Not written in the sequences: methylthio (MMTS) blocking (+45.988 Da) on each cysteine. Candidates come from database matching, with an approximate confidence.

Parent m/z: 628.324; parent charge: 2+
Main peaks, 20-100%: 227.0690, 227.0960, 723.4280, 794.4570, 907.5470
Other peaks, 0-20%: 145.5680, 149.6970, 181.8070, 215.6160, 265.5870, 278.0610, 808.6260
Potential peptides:
#1 CGAALAGHQLIR: 0.90
Molecular formula: C52H90N18O14S2; Share of listed intensity explained: 34%; Cleavages seen: 4 of 11; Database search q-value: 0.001; Species: Homo sapiens; Observed mass: 1254.633 Da; Residues the ladder does not order: C1-A3, G7-R12
Ion assignments: 278.0610 [b3] | 723.4280 [y6] | 794.4570 [y7] | 907.5470 [y8]

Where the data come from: Species sampled: Homo sapiens. Conditions of this sample: strain: HEK293T; material: whole-cell lysate; extract: none (whole-cell digest); pool: Control-PEROXO and HA-PEROXO cells combined, high pH fractionated. The proteins were cleaved with trypsin. Instrument of acquisition: Q Exactive HF-X.